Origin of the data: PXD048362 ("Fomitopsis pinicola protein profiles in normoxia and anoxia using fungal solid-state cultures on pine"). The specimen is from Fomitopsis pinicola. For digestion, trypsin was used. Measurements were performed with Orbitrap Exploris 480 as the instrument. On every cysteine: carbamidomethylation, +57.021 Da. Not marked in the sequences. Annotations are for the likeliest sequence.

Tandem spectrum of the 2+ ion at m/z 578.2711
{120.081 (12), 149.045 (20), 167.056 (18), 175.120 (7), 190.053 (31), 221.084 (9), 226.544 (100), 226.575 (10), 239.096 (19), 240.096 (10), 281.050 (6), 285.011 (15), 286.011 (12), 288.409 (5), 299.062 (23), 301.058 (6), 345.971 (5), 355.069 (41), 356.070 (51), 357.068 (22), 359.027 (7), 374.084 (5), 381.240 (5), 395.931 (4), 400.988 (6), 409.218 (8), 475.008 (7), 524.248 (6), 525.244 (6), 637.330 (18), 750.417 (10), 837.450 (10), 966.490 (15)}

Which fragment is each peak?
120.081 is immonium F, 175.120 is y1+, 190.053 is b1+, 409.218 is y3+, 524.248 is y4+, 637.330 is y5+, 750.417 is y6+, 837.450 is y7+, 966.490 is y8+

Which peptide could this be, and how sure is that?
[Acetyl]-M[Oxidation]ESILDFSR
P(correct): 99%

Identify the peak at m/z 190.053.
That peak, m/z 190.053, is b1+: the first residue (M), charge 1+.

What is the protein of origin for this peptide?
Importin N-terminal domain-containing protein (DAEQUDRAFT_727274, A0A165Q6F5, Daedalea quercina), residues 1 to 9 (other genes whose proteins hold it: 1).

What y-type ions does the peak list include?
y1, y3, y4, y5, y6, y7 and y8.

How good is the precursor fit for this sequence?
The mass error is -0.1 ppm, as the calculated m/z is 578.2712.